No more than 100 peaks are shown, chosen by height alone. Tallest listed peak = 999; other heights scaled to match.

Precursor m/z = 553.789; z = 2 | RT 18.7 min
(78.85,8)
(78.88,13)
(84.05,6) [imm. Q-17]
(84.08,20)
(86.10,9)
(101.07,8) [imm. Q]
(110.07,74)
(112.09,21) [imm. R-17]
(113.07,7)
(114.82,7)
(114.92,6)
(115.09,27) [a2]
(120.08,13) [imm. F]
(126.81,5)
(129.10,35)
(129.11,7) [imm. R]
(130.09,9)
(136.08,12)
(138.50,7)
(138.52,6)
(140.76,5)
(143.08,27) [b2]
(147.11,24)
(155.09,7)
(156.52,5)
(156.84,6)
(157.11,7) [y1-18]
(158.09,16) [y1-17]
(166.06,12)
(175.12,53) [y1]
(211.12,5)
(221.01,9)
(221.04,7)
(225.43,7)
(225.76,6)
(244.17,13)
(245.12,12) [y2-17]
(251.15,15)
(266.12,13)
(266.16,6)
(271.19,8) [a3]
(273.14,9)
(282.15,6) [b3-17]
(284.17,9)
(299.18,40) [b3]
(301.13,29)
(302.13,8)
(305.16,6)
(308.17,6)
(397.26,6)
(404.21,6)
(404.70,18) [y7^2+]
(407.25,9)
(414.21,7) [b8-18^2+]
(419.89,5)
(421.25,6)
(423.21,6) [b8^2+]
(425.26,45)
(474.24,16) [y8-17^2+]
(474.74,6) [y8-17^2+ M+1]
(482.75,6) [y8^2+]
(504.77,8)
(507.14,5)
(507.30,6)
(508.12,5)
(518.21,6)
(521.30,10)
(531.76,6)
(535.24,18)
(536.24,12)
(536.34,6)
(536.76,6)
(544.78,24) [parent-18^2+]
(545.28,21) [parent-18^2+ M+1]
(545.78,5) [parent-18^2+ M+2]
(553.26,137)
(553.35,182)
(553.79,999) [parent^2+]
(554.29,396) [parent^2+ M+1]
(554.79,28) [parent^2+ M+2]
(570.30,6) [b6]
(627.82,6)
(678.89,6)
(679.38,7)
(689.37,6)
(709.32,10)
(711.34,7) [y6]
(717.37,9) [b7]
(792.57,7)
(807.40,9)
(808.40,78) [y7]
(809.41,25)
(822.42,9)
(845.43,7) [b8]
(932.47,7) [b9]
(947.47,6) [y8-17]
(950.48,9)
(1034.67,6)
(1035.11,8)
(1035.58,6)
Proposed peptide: AARPSSFQSR 0.99
Mods: none
Bond coverage: 7 of 9
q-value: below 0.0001
Protein: Opioid growth factor receptor (OGFR, Q9NZT2)
Location: 50-59
Protein's organism: Homo sapiens
Measured neutral mass: 1105.563 Da

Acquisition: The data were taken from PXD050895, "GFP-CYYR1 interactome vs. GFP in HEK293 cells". The specimen is from Homo sapiens. Experimental condition: strain: HEK293; material: cell lysate; extract: GFP-Trap affinity pull-down. The protein sample was treated with trypsin for digestion. Instrument used: Q Exactive HF-X. Fragmentation used: HCD.